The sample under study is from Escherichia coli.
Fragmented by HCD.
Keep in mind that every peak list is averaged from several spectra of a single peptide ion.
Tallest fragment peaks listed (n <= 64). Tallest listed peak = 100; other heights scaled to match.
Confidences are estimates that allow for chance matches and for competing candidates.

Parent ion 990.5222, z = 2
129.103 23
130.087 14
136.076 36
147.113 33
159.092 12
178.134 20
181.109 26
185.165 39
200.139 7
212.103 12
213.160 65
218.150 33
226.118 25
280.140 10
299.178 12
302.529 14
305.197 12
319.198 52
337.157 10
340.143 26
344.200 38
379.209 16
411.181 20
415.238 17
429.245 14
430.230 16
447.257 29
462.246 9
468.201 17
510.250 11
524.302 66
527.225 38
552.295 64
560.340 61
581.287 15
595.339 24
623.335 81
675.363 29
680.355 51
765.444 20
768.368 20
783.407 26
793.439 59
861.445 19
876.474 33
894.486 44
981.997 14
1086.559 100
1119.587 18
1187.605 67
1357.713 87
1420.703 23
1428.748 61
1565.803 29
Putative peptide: LVMAHAGITPQWDLQTAK
Chance of being right: 99%
Modified residues: none
Theoretical neutral mass: 1979.0299 Da
Explained intensity: 87%
From protein: Bis(5'-nucleosyl)-tetraphosphatase [symmetrical] (apaH, P05637)
Protein positions: 116-133
Labelled peaks:
- y1 +K, 147.11
- y2 +A, 218.15
- y3 +T, 319.20
- y4 +Q, 447.26
- y5 +L, 560.34
- y6 +D, 675.36
- y7 +W, 861.45
- y9 +PQ, 1086.56
- y10 +T, 1187.61
- y12 +GI, 1357.71
- y13 +A, 1428.75
- y14 +H, 1565.80
- y14^2, 783.41
- b2 +LV, 213.16
- b3 +M, 344.20
- b4 +A, 415.24
- b5 +H, 552.30
- b6 +A, 623.34
- b7 +G, 680.36
- b8 +I, 793.44
- b9 +T, 894.49
- b13, 1420.70
- y1-H2O, 129.10
- y1-NH3, 130.09
- y2-H2O, 200.14
- y4-H2O, 429.25
- y4-NH3, 430.23
- b9-H2O, 876.47
- a2, 185.17
- a5, 524.30
- a6, 595.34
- a8, 765.44
- internal PQ, 226.12
- internal AHA, 280.14
- internal AHAG, 337.16
- internal MAH, 340.14
- internal HAGI, 379.21
- internal MAHA, 411.18
- internal PQWD, 527.23
- internal PQWDLQ, 768.37
- immonium W, 159.09